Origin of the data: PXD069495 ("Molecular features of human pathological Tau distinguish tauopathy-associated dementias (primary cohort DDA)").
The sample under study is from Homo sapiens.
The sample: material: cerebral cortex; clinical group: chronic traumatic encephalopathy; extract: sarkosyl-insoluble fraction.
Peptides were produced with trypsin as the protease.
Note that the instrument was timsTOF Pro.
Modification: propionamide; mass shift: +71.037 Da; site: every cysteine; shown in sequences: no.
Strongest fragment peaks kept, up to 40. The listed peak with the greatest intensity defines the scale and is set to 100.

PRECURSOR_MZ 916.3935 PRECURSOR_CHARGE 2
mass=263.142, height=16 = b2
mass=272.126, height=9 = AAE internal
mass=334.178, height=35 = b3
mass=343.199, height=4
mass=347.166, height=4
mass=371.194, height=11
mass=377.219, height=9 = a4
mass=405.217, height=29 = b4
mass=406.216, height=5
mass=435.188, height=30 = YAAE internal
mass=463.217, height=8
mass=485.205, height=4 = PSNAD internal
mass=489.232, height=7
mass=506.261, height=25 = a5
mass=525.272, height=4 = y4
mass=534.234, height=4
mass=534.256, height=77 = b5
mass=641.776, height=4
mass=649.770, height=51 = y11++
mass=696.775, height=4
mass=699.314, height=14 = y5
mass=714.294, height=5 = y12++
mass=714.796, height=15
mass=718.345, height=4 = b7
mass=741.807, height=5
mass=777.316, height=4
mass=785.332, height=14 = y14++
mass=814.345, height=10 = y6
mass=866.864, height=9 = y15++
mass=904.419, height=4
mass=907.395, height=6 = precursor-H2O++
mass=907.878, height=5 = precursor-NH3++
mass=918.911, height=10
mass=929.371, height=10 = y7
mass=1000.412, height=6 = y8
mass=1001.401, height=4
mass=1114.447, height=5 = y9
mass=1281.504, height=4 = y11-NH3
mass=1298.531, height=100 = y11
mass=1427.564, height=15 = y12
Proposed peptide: VYAAEPSNADDCYQSK (prob. 99%)
Molecular formula: C77H114N20O30S
Monoisotopic mass: 1830.7730 Da
Mass error: -0.3 ppm
Backbone bonds with an ion: 11 of 15
Protein: Serine racemase (SRR, Q9GZT4)
Location: 206-221
Stretches of unproven order: P6-S7, Y13-K16